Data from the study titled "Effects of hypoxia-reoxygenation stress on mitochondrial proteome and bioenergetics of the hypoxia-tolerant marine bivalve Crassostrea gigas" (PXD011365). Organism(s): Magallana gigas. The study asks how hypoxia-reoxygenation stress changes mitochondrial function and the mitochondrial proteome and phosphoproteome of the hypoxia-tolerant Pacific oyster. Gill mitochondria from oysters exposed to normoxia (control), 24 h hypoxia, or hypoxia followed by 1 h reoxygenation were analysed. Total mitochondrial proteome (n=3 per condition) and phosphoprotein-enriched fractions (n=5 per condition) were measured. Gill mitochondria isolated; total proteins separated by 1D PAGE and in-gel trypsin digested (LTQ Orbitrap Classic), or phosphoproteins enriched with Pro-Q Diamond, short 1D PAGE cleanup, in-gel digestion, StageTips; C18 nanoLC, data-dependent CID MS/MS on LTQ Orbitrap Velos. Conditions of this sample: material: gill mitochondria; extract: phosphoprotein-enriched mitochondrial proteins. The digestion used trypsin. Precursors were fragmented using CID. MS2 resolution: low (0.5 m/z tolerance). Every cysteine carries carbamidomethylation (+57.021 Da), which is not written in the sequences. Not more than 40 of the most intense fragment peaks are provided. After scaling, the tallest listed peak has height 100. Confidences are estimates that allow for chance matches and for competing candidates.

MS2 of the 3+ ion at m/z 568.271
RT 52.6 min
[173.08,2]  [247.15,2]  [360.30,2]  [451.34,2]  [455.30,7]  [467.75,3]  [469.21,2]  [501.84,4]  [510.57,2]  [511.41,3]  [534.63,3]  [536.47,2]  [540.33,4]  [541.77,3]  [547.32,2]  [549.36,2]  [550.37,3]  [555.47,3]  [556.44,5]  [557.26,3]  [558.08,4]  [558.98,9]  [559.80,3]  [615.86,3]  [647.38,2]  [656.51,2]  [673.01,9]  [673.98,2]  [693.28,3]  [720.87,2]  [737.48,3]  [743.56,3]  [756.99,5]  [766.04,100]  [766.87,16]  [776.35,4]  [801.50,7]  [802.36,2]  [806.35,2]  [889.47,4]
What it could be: {"TAGENVEAHSGFDLQK": 0.90}
Calculated mass: 1701.7958 Da | Matched intensity: 55% | Backbone bonds with an ion: 6 of 15 | Neutral mass: 1701.791 Da | Residues the ladder does not order: V6-E7, A8-K16
Peaks accounted for: 501.84 [y9++], 615.86 [y11++ +VE], 673.01 [y12++ +N], 737.48 [y13++ +E], 766.04 [y14++ +G], 801.50 [y15++ +A], 173.08 [b2 +TA], 776.35 [y7-H2O]